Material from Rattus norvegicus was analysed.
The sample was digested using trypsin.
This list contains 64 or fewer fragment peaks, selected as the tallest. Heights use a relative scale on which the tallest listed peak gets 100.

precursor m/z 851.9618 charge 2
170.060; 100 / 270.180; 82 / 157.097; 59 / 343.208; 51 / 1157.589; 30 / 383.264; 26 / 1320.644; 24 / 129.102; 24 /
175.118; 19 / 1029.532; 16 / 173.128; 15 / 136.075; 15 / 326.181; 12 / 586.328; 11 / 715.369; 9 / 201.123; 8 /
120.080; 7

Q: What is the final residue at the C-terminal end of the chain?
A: Arginine, symbol R.

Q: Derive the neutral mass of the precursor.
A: Evaluating 2 × (m/z − 1.00728) gives 1701.909 Da.

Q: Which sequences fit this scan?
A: (carb)-LLIYGASNLESGVPAR
Chance of being right: 90%

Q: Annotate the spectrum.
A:
a1	129.102
Y immonium	136.075
b1	157.097
y1	175.118
b2	270.180
y3-NH3	326.181
y3	343.208
b3	383.264
y6	586.328
y7	715.369
y10	1029.532
y12	1157.589
y13	1320.644

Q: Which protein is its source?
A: Ig-like domain-containing protein (A0ABK0L0G0), residues 57 to 72.